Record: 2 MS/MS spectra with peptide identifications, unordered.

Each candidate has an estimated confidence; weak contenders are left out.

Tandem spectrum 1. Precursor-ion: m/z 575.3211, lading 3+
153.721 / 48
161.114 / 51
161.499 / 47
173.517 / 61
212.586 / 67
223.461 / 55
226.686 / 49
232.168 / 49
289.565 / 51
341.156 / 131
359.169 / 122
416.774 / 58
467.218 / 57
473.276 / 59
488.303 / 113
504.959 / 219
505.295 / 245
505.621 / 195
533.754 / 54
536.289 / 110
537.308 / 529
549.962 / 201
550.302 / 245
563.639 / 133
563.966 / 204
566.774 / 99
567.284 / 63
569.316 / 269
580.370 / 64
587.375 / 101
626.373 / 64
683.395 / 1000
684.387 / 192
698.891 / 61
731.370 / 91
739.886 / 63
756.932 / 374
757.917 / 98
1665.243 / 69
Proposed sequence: NPFGGASHAKGIVLEKV (0.90)
PTMs: none | Intensity explained: 50% | Protein: Small ribosomal subunit protein uS12 (RPS23, P62266) | Residues: 39-55
Marked peaks: b3-H2O (341.156), b3 (359.169), y4 (488.303), y16 3+ (537.308), precursor-H2O 3+ (569.316), y5 (587.375), y12 2+ (626.373), y14 2+ (683.395), b15-NH3 2+ (731.370), b15 2+ (739.886), y15 2+ (756.932)

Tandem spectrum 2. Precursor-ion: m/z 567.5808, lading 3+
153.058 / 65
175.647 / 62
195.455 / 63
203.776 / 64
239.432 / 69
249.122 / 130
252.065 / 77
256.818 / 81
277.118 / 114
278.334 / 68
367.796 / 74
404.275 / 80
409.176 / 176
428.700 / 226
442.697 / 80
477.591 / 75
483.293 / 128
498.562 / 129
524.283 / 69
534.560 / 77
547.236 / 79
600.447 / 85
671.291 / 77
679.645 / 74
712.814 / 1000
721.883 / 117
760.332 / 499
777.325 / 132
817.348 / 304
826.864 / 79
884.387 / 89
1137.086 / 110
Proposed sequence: FESRSGGYGGSRDYY (0.90)
PTMs: none | Intensity explained: 55% | Protein: Cold-inducible RNA-binding protein (CIRBP, Q14011) | Residues: 128-142
Marked peaks: a2 (249.122), b2 (277.118), y7 2+ (409.176), b8 2+ (442.697), y13 2+ (712.814), y6 (760.332), y14 2+ (777.325), y7 (817.348), b8 (884.387)

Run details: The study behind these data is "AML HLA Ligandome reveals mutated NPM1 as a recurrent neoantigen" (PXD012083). This one is from Homo sapiens. Experimental condition: material: peripheral blood mononuclear cells; clinical group: acute myeloid leukemia; extract: HLA-bound peptides (immunoprecipitation). These peptides were analyzed without prior protease digestion. The method of fragmentation was CID.